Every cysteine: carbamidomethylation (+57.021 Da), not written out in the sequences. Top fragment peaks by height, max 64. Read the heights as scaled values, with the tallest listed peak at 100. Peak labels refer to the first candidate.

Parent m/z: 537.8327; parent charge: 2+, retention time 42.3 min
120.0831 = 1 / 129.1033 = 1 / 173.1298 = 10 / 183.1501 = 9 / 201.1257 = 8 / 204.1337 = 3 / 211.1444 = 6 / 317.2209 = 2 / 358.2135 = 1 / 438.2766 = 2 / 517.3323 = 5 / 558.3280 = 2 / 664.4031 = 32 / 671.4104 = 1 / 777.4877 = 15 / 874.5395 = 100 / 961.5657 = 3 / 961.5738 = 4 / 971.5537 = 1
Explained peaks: 204.1337: y2 +GK; 317.2209: y3 +L; 517.3323: y5 +SL; 664.4031: y6 +F; 777.4877: y7 +L; 874.5395: y8 +P; 961.5738: y9 +S; 201.1257: b2 +LS; 558.3280: b5 +PLF; 129.1033: y1-H2O; 173.1298: a2; 183.1501: internal PL-CO; 211.1444: internal PL; 358.2135: internal PLF; 671.4104: internal PLFSLL; 120.0831: imm F
Match: LSPLFSLLGK
Match probability: 99%
Molecular formula: C52H87N11O13 | Calculated monoisotopic mass: 1073.6485 Da | Error: +2.2 ppm | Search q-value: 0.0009 | Protein's organism: Cucumis melo | Precursor neutral mass: 1073.651 Da | Residues whose order the peaks leave open: S6-L7, G9-K10

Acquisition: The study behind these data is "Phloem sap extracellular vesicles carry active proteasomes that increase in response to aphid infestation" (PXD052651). The sample was sourced from Cucumis melo var. momordica. The protease used was trypsin. Instrument used: TripleTOF 5600.